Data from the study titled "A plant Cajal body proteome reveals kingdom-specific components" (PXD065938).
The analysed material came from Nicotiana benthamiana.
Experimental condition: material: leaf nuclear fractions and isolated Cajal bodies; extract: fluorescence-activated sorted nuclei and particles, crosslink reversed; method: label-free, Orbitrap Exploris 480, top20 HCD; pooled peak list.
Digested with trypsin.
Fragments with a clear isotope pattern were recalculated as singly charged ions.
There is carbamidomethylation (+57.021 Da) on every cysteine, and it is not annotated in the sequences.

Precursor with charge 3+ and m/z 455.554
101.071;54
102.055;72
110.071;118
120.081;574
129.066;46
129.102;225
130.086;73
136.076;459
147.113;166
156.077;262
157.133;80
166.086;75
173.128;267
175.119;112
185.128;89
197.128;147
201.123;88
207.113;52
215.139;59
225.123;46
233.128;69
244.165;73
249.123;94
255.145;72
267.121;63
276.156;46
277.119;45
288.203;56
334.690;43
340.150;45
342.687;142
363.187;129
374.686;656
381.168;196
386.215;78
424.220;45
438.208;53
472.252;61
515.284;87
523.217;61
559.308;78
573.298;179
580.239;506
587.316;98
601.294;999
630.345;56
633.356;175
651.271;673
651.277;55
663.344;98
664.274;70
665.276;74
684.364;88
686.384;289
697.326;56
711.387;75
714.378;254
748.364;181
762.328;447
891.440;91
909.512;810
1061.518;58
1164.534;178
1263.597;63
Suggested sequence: TVRDEIAGCSEK
P(correct): 0.99
Calculated monoisotopic mass: 1363.6402 Da; Explained intensity: 34%; Cleavages seen: 10 of 11; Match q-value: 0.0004
Peak labels: y1 (147.113); y2 (276.156); y3 (363.187); y4 (523.217); y5 (580.239); y6 (651.277); y10 (1164.534); y11 (1263.597); b2 (201.123); b4 (472.252); b5 (601.294); b6 (714.378); y1-H2O (129.102); y1-NH3 (130.086); a2 (173.128); a5 (573.298); a6 (686.384); E immonium (102.055)